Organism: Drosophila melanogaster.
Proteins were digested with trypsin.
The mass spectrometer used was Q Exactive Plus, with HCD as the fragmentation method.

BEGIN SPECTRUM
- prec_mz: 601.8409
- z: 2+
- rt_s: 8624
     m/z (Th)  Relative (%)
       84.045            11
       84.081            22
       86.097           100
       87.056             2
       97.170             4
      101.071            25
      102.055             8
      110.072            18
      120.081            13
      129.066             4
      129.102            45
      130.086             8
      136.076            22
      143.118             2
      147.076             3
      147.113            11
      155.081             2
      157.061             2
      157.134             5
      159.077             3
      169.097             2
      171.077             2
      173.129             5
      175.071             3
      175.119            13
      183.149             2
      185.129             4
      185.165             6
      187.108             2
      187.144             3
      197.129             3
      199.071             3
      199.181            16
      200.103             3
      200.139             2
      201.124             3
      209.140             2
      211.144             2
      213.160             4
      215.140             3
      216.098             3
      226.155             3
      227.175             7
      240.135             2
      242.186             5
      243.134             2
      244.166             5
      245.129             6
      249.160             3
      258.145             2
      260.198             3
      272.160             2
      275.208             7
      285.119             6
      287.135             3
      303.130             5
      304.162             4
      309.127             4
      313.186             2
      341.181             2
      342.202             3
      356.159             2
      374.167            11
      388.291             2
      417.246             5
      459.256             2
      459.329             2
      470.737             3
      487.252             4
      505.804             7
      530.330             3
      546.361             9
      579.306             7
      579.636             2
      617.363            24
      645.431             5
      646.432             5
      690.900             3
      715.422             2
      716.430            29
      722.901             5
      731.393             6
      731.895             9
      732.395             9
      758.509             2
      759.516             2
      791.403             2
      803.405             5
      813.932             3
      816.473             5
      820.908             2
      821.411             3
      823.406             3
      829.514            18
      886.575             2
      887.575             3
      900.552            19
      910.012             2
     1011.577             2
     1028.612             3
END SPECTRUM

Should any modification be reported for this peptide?
Negative.

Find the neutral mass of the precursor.
Neutral mass: 1201.667 Da; formula: (m/z − 1.00728) × 2.

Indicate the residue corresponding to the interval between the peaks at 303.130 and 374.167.
Between the peaks lies a gap of 71.037, matching alanine (A), for which the residue mass is 71.037.

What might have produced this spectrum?
* SSQALVSILER: very high, 99%

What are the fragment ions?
[(175.12, "y1"), (304.16, "y2"), (417.25, "y3"), (530.33, "y4"), (617.36, "y5"), (716.43, "y6"), (829.51, "y7"), (900.55, "y8"), (1028.61, "y9"), (175.07, "b2"), (303.13, "b3"), (374.17, "b4"), (487.25, "b5"), (287.14, "y2-17"), (1011.58, "y9-17"), (505.80, "y9-18^2"), (157.06, "b2-18"), (285.12, "b3-18"), (356.16, "b4-18"), (147.08, "a2"), (459.26, "a5"), (313.19, "int QAL"), (84.05, "Imm-E-18"), (86.10, "Imm-L/I"), (101.07, "Imm-Q"), (102.06, "Imm-E")]

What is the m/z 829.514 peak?
The signal at m/z 829.514 is annotated y7: the last 7 residues (LVSILER), charge 1+.

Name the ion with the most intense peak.
m/z 86.097, ion Imm-L/I, the immonium ion of leucine or isoleucine.